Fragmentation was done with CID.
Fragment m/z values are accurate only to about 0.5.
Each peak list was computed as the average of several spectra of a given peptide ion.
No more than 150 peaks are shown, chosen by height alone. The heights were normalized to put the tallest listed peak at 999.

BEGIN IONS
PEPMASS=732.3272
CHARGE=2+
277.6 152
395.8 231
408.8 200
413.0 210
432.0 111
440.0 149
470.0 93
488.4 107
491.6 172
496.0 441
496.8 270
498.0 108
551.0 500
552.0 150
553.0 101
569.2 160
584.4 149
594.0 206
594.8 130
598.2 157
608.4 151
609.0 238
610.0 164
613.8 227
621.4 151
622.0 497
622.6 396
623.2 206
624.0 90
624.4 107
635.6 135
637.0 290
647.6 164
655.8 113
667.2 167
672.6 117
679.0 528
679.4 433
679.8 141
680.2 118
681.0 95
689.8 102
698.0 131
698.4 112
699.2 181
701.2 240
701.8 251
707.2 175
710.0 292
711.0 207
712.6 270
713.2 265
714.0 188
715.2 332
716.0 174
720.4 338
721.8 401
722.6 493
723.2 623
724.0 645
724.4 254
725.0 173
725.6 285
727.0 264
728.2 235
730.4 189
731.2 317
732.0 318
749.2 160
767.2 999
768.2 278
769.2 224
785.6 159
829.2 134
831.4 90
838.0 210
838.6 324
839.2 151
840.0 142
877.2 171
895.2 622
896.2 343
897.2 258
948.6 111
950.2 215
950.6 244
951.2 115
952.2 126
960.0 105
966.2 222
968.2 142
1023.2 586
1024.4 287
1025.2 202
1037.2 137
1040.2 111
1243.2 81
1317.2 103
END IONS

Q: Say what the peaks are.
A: 767.2 is y(7), 724.0 is precursor-NH3++, 723.2 is precursor-H2O++, 895.2 is y(9), 1023.2 is y(11), 551.0 is b(6)-H2O, 622.0 is y(13)++, 496.0 is y(4), 896.2 is y(9) iso1, 710.0 is y(6), 768.2 is y(7) iso1, 609.0 is y(5), 966.2 is y(10), 950.2 is b(11)-H2O, 413.0 is a(4), 408.8 is y(3), 569.2 is b(6), 552.0 is b(6)-H2O iso1, 968.2 is b(11), 1037.2 is b(12)-H2O, 470.0 is a(5), 1243.2 is y(13)

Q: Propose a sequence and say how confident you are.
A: GYGYGAGAGTLSM(ox)DK
Probability: 0.99